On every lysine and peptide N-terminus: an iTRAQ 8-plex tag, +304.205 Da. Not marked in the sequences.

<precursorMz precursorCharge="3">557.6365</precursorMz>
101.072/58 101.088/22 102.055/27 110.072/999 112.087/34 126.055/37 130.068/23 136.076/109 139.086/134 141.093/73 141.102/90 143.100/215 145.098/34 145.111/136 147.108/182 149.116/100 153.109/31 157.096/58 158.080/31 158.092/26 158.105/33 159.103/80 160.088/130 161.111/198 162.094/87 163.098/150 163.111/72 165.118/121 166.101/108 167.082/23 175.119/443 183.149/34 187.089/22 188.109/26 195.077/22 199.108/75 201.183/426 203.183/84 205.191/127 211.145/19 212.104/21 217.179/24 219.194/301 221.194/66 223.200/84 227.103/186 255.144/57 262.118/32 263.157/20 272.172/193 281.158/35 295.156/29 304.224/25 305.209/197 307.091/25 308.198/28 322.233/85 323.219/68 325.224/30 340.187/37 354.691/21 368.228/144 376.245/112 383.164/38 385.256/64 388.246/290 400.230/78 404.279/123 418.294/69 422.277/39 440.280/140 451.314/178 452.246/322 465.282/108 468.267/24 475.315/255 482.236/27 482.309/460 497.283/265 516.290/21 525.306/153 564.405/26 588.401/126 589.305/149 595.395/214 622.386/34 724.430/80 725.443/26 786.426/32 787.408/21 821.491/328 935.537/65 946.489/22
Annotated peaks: 110.07: imm(H) | 482.31: y4 | 175.12: y1 | 821.49: y7 | 452.25: b1 | 595.40: y5 | 525.31: b2-CH4SO | 589.31: b2 | 368.23: y3-NH3 | 465.28: y4-NH3 | 724.43: y6 | 935.54: y8 | 385.26: y3 | 340.19: internal-PEL | 112.09: imm(R-NH3) | 786.43: b4-CH4SO | 295.16: b2++ | 308.20: internal-LPP | 102.06: imm(E) | 158.09: y1-NH3 | 468.27: y8++
Putative IDs:
1. M[+15.9949]HFNPELPPLR | near certain
Matched intensity: 37%; Cleavages seen: 9 of 10; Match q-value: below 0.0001; Protein: Amine oxidase (A0A3Q1EY66); Protein positions: 275-285; Protein's organism: Acanthochromis polyacanthus; Observed mass: 1669.888 Da; Residues the ladder does not order: P9-L10

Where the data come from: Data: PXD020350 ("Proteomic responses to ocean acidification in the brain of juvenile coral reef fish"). Derived from Acanthochromis polyacanthus. Sample details: material: whole brain; time: juvenile, 5 weeks old; extract: protein, tryptic peptides, SCX fractionated; mixed channels: control and elevated CO2 (short-term, long-term, inter-generational) for sensitive and tolerant parental phenotypes. Peptides were produced with trypsin as the protease. Which instrument? Q Exactive HF.